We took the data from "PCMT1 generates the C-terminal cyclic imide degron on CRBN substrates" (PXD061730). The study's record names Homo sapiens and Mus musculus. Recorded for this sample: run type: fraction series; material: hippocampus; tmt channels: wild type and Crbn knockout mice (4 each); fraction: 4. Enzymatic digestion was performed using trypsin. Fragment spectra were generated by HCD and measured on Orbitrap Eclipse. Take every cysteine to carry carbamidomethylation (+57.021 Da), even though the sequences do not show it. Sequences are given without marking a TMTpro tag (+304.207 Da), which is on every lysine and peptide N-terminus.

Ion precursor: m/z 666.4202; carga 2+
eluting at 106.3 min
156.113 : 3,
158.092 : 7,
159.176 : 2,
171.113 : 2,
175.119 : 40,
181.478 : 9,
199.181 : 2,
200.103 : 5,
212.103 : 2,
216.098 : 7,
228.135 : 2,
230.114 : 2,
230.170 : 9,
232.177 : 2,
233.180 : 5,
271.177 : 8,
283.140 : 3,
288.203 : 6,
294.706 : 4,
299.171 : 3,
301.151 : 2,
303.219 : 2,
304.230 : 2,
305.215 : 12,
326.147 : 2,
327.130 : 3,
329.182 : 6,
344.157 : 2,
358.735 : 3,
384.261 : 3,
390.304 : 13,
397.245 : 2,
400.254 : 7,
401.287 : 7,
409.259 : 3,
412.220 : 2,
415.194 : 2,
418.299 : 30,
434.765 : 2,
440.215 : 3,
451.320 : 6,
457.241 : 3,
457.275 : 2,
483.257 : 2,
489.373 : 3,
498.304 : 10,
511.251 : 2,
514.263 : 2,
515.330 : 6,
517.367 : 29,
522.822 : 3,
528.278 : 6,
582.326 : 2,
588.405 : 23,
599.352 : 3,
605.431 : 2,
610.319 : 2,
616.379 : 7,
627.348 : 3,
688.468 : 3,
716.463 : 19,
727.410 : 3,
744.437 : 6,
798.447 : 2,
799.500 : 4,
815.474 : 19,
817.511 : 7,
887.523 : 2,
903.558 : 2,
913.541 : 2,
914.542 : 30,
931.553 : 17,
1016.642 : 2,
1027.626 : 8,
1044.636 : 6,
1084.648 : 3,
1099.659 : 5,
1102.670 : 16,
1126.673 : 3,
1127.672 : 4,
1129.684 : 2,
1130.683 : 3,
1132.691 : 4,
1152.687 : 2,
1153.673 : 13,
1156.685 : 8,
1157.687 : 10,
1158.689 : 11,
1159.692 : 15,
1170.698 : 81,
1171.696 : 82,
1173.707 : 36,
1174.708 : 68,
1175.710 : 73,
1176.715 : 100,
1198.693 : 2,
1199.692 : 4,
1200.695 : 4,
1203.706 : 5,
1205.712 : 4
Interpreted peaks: y1-NH3 = 158.092 | y1 = 175.119 | y2-NH3 = 271.177 | internal AQT-H2O = 283.140 | y2 = 288.203 | internal VAQ = 299.171 | internal AQT = 301.151 | whole tag = 305.215 | internal QTN-H2O = 326.147 | internal TNL = 329.182 | internal QTN = 344.157 | y3-NH3 = 384.261 | a1 = 390.304 | y3 = 401.287 | internal AQTN = 415.194 | b1 = 418.299 | internal QTNL = 457.241 | a2 = 489.373 | y4-NH3 = 498.304 | y4 = 515.330 | b2 = 517.367 | b3 = 588.405 | y5-NH3 = 599.352 | y5 = 616.379 | a4 = 688.468 | b4 = 716.463 | y6-NH3 = 727.410 | y6 = 744.437 | y7-NH3 = 798.447 | b5-H2O = 799.500 | y7 = 815.474 | b5 = 817.511 | a6 = 903.558 | b6-H2O = 913.541 | y8 = 914.542 | b6 = 931.553 | a7 = 1016.642 | b7 = 1044.636
Sequence: LVAQTNLLR
Estimated probability: 99%
Modifications: only the fixed ones
Error: +0.1 ppm
Cleavages seen: 8 of 8
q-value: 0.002
Neutral mass: 1330.826 Da
Stretches of unproven order: none